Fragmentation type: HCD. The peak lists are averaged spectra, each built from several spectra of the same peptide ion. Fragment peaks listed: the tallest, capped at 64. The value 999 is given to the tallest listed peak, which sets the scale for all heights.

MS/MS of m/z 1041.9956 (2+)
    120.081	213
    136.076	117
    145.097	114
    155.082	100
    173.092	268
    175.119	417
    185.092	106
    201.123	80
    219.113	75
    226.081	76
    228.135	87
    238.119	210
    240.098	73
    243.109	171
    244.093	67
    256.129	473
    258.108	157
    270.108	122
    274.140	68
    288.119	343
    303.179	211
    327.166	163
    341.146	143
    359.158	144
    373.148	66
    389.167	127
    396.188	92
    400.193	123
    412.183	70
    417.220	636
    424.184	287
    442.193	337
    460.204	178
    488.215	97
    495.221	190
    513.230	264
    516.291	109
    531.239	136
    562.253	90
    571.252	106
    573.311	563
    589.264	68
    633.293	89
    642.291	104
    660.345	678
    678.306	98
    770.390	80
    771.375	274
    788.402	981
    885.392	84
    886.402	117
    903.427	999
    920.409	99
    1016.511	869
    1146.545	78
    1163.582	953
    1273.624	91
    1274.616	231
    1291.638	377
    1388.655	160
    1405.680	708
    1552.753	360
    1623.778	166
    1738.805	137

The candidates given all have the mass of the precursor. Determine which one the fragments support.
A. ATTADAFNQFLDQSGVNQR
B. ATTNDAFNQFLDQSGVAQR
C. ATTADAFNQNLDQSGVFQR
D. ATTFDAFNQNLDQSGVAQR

Answer: A

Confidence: near certain
Fragment annotation:
immonium F	120.081
a2	145.097
b2-18	155.082
b2	173.092
y1	175.119
AF internal	219.113
NQ internal	243.109
DQ internal	244.093
b3-18	256.129
ADA internal	258.108
TAD-18 internal	270.108
b3	274.140
TAD internal	288.119
y2	303.179
b4-18	327.166
TADA internal	359.158
TTAD internal	389.167
y3-17	400.193
y3	417.220
b5-18	442.193
b5	460.204
b6-18	513.230
y4	516.291
b6	531.239
y5	573.311
y6	660.345
b7	678.306
y7-18	770.390
y7-17	771.375
y7	788.402
y8-17	886.402
y8	903.427
b9	920.409
y9	1016.511
y10-17	1146.545
y10	1163.582
y11-18	1273.624
y11-17	1274.616
y11	1291.638
y12-17	1388.655
y12	1405.680
y13	1552.753
y14	1623.778
y15	1738.805